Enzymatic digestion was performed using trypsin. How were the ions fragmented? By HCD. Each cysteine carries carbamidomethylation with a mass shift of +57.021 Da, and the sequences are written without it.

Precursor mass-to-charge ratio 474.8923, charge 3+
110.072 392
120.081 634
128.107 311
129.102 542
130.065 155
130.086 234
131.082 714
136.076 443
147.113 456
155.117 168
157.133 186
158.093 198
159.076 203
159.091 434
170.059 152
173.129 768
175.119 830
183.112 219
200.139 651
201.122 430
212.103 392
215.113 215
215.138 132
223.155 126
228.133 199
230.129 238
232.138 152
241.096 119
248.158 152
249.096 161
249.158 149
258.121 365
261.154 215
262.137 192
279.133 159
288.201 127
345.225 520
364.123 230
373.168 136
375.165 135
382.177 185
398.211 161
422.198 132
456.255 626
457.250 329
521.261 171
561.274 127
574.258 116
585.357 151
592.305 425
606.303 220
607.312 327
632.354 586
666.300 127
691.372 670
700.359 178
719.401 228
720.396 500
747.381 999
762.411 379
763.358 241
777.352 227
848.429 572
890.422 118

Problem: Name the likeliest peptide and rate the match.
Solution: SAPNYLDTYHNK
Estimated confidence: near certain

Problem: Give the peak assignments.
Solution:
m/z 110.072: Imm-H
m/z 129.102: y1-H2O
m/z 130.086: y1-NH3
m/z 131.082: y2++
m/z 136.076: Imm-Y
m/z 147.113: y1
m/z 159.076: b2
m/z 228.133: a3
m/z 261.154: y2
m/z 398.211: y3
m/z 422.198: y10+++
m/z 561.274: y4
m/z 777.352: y6
m/z 890.422: y7